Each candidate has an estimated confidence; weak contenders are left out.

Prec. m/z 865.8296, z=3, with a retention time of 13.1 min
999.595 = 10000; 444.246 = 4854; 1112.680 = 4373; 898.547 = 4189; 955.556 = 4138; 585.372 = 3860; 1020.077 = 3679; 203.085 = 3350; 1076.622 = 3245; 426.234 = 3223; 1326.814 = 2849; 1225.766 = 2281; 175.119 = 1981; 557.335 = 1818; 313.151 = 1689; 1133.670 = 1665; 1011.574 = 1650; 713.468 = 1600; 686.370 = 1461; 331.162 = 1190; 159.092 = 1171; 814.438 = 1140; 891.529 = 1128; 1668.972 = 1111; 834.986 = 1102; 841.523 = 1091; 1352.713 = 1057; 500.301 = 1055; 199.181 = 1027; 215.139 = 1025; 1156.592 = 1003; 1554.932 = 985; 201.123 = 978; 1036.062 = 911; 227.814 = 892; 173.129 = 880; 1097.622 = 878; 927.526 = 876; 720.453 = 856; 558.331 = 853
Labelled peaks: 175.119 (y1 +R) | 585.372 (y5) | 713.468 (y6 +K) | 841.523 (y7 +Q) | 898.547 (y8 +G) | 999.595 (y9 +T) | 500.301 (y9++) | 1112.680 (y10 +I) | 1225.766 (y11 +L) | 1326.814 (y12 +T) | 720.453 (y13++ +L) | 1554.932 (y14 +D) | 1668.972 (y15 +N) | 834.986 (y15++) | 891.529 (y16++ +I) | 955.556 (y18++ +GA) | 1020.077 (y19++ +E) | 1076.622 (y20++ +I) | 331.162 (b3 +DSK) | 444.246 (b4 +L) | 557.335 (b5 +I) | 686.370 (b6 +E) | 814.438 (b8 +GA) | 1156.592 (b11 +IND) | 1011.574 (y19-NH3++) | 313.151 (b3-H2O) | 426.234 (b4-H2O) | 1352.713 (b13-H2O) | 173.129 (internal VT-CO) | 201.123 (internal VT) | 215.139 (internal LT)
Putative peptide: DSKLIEGAINDLTLITGQKPIVTR, near certain
Modified residues: none; Precursor mass error: +1.0 ppm; Intensity explained: 86%; Bonds covered: 17 of 23

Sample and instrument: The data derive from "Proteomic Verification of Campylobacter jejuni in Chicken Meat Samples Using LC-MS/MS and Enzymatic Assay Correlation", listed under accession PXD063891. Sample details: material: bacterial colonies isolated from retail chicken meat; medium: selective agar, microaerobic, 37 °C; extract: whole-cell lysate, in-gel trypsin digest. Proteolytic enzyme: trypsin. Instrument of acquisition: Orbitrap Exploris 240.